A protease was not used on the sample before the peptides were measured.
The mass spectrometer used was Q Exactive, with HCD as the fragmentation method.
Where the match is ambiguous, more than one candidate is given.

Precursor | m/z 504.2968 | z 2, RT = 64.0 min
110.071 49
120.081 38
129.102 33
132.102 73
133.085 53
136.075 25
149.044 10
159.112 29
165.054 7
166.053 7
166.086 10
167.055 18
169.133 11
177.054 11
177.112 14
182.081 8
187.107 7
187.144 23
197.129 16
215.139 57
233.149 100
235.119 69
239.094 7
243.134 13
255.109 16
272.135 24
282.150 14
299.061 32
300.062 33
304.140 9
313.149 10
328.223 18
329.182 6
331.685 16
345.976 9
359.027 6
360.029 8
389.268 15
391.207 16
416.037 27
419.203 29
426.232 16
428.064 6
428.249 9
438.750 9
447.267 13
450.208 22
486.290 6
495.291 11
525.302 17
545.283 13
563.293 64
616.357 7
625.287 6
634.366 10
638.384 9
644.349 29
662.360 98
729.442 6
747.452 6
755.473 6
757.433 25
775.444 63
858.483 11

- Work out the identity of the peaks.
  H immonium = 110.071, y1 = 132.102, y2-H2O = 215.139, y2 = 233.149, b2 = 235.119, b5++ = 282.150, b3-H2O = 304.140, int PSQ = 313.149, y3-H2O = 328.223, int SQL = 329.182, b6++ = 331.685, int PSQL = 426.232, int SQLV = 428.249, b8++ = 438.750, b4 = 450.208, precursor-H2O++ = 495.291, int PSQLV = 525.302, b5-H2O = 545.283, b5 = 563.293, a6 = 634.366, int PSQLVL = 638.384, b6-H2O = 644.349, b6 = 662.360, a7 = 747.452, b7-H2O = 757.433, b7 = 775.444, b8-H2O = 858.483

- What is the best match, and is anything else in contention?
  HPSQLVLTL (confident)

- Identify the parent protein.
  Calsyntenin-1 (CLSTN1, O94985), residues 582 to 590.

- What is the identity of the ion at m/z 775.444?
  Ion: b7. m/z: 775.444. Corresponds to the first 7 residues (HPSQLVL), charge 1+.

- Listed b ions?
  b2, b4, b5, b6, b7 and b8.

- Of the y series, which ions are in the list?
  y1 and y2.